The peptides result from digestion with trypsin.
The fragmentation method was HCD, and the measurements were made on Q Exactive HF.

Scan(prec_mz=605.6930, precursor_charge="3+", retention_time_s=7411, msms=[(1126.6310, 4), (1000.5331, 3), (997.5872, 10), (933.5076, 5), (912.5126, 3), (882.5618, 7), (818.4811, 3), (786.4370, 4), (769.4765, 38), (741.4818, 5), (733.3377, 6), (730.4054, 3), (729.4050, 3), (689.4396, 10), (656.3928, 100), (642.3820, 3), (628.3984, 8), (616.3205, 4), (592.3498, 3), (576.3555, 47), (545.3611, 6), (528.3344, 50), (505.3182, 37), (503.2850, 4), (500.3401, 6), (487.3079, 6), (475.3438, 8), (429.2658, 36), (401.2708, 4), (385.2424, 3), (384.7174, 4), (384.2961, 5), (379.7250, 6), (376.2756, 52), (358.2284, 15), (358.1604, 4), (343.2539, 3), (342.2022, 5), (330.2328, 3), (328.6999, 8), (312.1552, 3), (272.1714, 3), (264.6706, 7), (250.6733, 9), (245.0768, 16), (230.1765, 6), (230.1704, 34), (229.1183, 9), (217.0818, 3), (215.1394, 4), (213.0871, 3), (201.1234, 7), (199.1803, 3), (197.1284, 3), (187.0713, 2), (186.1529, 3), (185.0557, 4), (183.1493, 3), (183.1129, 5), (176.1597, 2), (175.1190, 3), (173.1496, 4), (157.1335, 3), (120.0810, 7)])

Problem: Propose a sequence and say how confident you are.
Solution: [+229.1629]-QAVQILDELAEK[+229.1629] [0.99]

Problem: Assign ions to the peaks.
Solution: y_1 (376.2756), y_2 (505.3182), y_3 (576.3555), y_4 (689.4396), y_5 (818.4811), y_6 (933.5076), b_1 (358.2284), b_2 (429.2658), b_3 (528.3344), b_4 (656.3928), b_5 (769.4765), b_6 (882.5618), b_7 (997.5872), b_8 (1126.6310), y_2-H2O (487.3079), a_1 (330.2328), a_2 (401.2708), a_3 (500.3401), a_4 (628.3984), a_5 (741.4818), int. LD-CO (201.1234), int. DE-CO (217.0818), int. LD (229.1183), int. DE (245.0768), int. ILD (342.2022), int. LDE (358.1604), cleaved tag (230.1704)